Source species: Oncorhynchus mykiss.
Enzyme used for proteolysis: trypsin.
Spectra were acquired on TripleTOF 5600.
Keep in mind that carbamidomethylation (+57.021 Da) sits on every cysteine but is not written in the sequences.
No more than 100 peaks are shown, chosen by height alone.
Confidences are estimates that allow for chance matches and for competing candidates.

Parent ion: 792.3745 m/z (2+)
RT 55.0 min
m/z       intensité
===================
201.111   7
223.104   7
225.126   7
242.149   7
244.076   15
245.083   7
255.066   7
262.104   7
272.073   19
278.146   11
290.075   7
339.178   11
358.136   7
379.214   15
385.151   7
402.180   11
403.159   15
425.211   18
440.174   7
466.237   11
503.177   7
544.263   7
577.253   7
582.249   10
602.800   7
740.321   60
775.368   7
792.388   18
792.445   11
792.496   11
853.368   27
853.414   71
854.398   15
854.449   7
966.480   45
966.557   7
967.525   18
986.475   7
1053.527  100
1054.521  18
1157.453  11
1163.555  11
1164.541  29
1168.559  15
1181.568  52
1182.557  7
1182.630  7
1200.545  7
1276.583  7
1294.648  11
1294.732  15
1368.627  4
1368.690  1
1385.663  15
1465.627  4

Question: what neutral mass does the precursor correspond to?
It is 1582.734 Da, since (m/z − 1.00728) × 2 gives that value.

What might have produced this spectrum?
ECIQSIIGEESYR
Certainty: firm, 99%

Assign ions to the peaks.
242.149  int IQ
272.073  b2-H2O
290.075  b2
385.151  b3-H2O
402.180  int CIQ
403.159  b3
425.211  y3
740.321  y6
853.414  y7
966.480  y8
1053.527  y9
1054.521  y9 13C
1163.555  y10-H2O
1164.541  y10-NH3
1181.568  y10
1294.648  y11

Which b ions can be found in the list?
b2 and b3.